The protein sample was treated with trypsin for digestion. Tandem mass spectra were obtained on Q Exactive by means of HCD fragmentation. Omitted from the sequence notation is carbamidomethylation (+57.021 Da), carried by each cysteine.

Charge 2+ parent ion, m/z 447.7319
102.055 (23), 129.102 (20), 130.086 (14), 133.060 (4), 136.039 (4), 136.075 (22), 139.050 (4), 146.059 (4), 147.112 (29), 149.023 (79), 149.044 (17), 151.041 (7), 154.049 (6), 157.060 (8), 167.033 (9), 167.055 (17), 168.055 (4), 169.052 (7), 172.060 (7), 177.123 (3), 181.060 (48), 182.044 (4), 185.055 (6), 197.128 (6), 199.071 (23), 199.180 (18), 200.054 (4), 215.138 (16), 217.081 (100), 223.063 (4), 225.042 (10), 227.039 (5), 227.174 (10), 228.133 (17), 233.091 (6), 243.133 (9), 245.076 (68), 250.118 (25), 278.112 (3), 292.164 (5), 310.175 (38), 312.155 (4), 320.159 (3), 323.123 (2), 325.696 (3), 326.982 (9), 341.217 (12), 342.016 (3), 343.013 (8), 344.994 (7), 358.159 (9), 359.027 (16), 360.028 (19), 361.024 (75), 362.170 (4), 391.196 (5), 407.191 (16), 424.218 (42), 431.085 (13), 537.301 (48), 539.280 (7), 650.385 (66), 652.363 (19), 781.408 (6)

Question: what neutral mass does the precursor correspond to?
Multiplying (m/z − 1.00728) by 2 gives a neutral mass of 893.449 Da.

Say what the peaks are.
147.11 y1 | 310.18 y2 | 424.22 y3 | 537.30 y4 | 650.39 y5 | 325.70 y5^2 | 245.08 b2 | 358.16 b3 | 129.10 y1-18 | 130.09 y1-17 | 292.16 y2-18 | 407.19 y3-17 | 217.08 a2 | 199.18 internal LI-28 | 215.14 internal EL-28 | 227.17 internal LI | 228.13 internal IN | 243.13 internal EL | 250.12 internal NY-28 | 278.11 internal NY | 341.22 internal LIN | 391.20 internal INY | 102.06 immonium E | 136.08 immonium Y

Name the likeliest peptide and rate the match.
DELINYK
P(correct): 0.99

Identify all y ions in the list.
y1, y2, y3, y4 and y5.

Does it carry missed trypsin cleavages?
None.

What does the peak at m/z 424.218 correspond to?
The annotation at m/z 424.218 is y3, which stands for the last 3 residues (NYK), charge 1+.